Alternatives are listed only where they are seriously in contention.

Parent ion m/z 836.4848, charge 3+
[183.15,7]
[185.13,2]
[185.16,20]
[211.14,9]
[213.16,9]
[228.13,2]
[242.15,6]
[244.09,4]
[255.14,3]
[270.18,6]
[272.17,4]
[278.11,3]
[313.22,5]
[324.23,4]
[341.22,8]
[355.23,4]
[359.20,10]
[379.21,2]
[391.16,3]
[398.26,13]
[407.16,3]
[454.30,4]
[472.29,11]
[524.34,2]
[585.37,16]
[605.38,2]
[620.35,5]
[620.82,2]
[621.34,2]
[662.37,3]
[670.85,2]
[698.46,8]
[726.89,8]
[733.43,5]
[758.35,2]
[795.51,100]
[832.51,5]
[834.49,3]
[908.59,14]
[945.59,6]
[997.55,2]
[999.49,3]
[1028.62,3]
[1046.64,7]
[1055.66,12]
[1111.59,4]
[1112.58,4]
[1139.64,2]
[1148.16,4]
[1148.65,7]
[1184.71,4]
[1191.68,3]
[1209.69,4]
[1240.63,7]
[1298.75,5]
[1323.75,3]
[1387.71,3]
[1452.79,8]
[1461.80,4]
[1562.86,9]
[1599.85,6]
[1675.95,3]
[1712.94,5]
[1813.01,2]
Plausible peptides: {"IVGAILQHITYNEFLPLILSPR": "99%"}
Mods: none
Calculated monoisotopic mass: 2506.4312 Da
Bond coverage: 18 of 21
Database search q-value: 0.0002
Source protein: Peroxidase (PMEA_00003783, A0AAU9WDK4)
Position in protein: 452-473
Precursor neutral mass: 2506.433 Da
Peak identities: 272.17 [y2] | 359.20 [y3] | 472.29 [y4] | 585.37 [y5] | 698.46 [y6] | 795.51 [y7] | 398.26 [y7^2] | 908.59 [y8] | 1055.66 [y9] | 1184.71 [y10] | 1298.75 [y11] | 1461.80 [y12] | 1562.86 [y13] | 1675.95 [y14] | 1813.01 [y15] | 213.16 [b2] | 270.18 [b3] | 341.22 [b4] | 454.30 [b5] | 832.51 [b8] | 945.59 [b9] | 1046.64 [b10] | 1209.69 [b11] | 1323.75 [b12] | 662.37 [b12^2] | 1452.79 [b13] | 726.89 [b13^2] | 1599.85 [b14] | 1712.94 [b15] | 255.14 [y2-NH3] | 228.13 [y4-NH3^2] | 1139.64 [y20-NH3^2] | 1028.62 [b10-H2O] | 1191.68 [b11-H2O] | 185.16 [a2] | 313.22 [a4] | 183.15 [int(LP-CO)] | 185.13 [int(AI)] | 211.14 [int(LP)] | 242.15 [int(LQ)] | 244.09 [int(NE)] | 278.11 [int(YN)] | 324.23 [int(LPL)] | 355.23 [int(ILQ)] | 379.21 [int(LQH)] | 391.16 [int(NEF)] | 407.16 [int(YNE)] | 524.34 [int(PLILS)]

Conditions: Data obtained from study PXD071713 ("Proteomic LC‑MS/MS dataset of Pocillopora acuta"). The sample was taken from Pocillopora acuta. Digestion was done with trypsin. Recorded with HCD fragmentation (instrument: Q Exactive HF).